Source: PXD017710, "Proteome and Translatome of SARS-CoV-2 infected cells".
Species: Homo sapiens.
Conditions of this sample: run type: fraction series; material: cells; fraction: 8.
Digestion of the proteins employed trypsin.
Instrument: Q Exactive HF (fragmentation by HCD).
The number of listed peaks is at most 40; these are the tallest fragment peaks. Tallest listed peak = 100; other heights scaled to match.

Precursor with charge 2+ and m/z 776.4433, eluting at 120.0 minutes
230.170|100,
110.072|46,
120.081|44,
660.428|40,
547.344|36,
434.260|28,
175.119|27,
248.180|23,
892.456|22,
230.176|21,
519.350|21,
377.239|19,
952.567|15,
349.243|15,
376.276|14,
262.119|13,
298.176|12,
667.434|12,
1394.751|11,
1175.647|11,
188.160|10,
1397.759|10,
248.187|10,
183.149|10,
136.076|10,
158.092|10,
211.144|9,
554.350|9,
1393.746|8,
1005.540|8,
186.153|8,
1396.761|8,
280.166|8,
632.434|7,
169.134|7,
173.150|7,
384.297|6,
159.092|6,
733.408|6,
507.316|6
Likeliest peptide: [+229.1629]-FGLLPLSMTSTR
Certainty: 0.90
Modifications: a TMT 6/10/11-plex tag on the N-terminus
Calculated mass: 1550.8693 Da
Precursor mass error: +1.7 ppm
Matched intensity: 61%
Bond coverage: 5 of 11
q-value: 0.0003
Protein's organism: Homo sapiens
Precursor neutral mass: 1550.872 Da
Residues whose order the peaks leave open: P5-T11
Identified fragments: 230.170 -> whole tag | 120.081 -> imm. F | 660.428 -> b(4) | 547.344 -> b(3) | 434.260 -> b(2) | 175.119 -> y(1) | 892.456 -> y(8) | 519.350 -> a(3) | 377.239 -> b(1) | 349.243 -> a(1) | 298.176 -> internal-PLS | 1175.647 -> y(11) | 183.149 -> internal-LP-CO | 158.092 -> y(1)-NH3 | 211.144 -> internal-LP | 1005.540 -> y(9) | 280.166 -> internal-PLS-H2O | 632.434 -> a(4)